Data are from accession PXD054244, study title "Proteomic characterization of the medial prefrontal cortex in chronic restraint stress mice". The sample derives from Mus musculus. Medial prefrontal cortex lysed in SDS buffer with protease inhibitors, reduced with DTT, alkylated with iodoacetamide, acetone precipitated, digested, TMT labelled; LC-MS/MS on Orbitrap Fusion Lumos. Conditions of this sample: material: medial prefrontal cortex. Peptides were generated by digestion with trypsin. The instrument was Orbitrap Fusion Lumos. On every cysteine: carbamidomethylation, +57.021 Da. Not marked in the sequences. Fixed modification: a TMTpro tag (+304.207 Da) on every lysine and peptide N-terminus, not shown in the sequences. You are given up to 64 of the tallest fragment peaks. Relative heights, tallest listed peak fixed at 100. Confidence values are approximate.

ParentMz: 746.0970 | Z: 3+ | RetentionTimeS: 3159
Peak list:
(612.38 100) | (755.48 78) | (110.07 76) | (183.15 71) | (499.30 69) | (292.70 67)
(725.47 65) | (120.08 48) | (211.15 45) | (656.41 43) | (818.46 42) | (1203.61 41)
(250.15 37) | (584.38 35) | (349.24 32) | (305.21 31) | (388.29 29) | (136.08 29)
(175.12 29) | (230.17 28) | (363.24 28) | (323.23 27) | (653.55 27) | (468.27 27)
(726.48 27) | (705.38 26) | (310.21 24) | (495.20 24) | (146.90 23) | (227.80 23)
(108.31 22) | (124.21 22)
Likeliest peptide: HGLIPLVNSMDVPGILTR - 90%
Formula: C94[13C]7H171N25[15N]2O27S
Intensity explained: 55%
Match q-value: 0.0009
Protein match: Glutamyl-tRNA(Gln) amidotransferase subunit A, mitochondrial (Qrsl1, Q9CZN8)
Residues: 215-232
Species: Mus musculus
Observed mass: 2235.269 Da
Fragment assignments:
imm(H): 110.07
y1: 175.12
internal-IP-CO: 183.15
internal-IP: 211.15
b2++: 250.15
tag ion: 305.21
b4++: 363.24
b2: 499.30
a3: 584.38
b3: 612.38
y6: 656.41
b4: 725.47
y7: 755.48